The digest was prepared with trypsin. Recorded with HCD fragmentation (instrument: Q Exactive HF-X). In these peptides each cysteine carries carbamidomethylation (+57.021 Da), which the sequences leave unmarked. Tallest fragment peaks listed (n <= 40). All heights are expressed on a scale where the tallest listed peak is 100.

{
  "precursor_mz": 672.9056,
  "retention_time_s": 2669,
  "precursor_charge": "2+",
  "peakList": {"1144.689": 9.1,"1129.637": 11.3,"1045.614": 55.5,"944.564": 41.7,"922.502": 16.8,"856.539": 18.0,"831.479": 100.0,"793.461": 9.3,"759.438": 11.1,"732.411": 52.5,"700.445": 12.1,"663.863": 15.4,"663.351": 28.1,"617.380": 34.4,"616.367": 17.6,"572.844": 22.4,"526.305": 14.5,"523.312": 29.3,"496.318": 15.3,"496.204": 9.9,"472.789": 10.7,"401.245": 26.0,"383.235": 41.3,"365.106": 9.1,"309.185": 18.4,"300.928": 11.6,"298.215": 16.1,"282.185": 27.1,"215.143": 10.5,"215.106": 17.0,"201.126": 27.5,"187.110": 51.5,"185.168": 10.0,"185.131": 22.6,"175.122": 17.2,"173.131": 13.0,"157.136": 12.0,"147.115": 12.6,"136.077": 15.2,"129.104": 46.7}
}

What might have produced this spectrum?
LSVTIVDSLNKR, 99%

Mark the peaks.
a2 (173.131), y1 (175.122), int SV (187.110), b2 (201.126), int VD (215.106), int TI (215.143), b3-H2O (282.185), b4-H2O (383.235), b4 (401.245), y8 2+ (472.789), b5-H2O (496.318), y9 2+ (523.312), y10 2+ (572.844), y11 2+ (616.367), y5 (617.380), y6 (732.411), y7 (831.479), y8 (944.564), y9 (1045.614), y10 (1144.689)

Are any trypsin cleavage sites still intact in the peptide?
1; cleavage was missed after K11.

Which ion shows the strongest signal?
What appears at m/z 831.479 is y7, namely the last 7 residues (VDSLNKR), charge 1+.

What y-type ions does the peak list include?
y1, y5, y6, y7, y8, y9, y10 and y11.

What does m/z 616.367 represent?
At m/z 616.367: y11 2+, corresponding to the last 11 residues (SVTIVDSLNKR), charge 2+.